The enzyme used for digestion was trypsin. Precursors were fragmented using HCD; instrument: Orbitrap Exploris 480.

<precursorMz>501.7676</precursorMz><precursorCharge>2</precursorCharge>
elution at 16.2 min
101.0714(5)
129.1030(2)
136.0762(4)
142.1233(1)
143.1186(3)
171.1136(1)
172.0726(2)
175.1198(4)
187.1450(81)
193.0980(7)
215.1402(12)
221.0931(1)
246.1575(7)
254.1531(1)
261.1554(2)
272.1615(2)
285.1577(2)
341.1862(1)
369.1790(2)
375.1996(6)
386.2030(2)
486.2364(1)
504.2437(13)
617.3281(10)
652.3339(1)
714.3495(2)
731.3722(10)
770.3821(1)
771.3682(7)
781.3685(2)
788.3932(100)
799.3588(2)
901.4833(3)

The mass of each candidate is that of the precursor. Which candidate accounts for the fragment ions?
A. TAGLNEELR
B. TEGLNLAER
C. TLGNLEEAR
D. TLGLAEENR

Pick C, TLGNLEEAR. Matched b and y fragment ions: 2 for A, 3 for B, 11 for C and 6 for D.

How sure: very high
Peaks accounted for: 143.1186 -> int(LG-CO), 171.1136 -> int(LG), 172.0726 -> int(GN), 175.1198 -> y(1), 187.1450 -> a(2), 215.1402 -> b(2), 246.1575 -> y(2), 254.1531 -> b(3)-H2O, 272.1615 -> b(3), 285.1577 -> int(LGN), 369.1790 -> b(4)-NH3, 375.1996 -> y(3), 386.2030 -> b(4), 486.2364 -> y(4)-H2O, 504.2437 -> y(4), 617.3281 -> y(5), 714.3495 -> y(6)-NH3, 731.3722 -> y(6), 770.3821 -> y(7)-H2O, 771.3682 -> y(7)-NH3, 788.3932 -> y(7), 901.4833 -> y(8)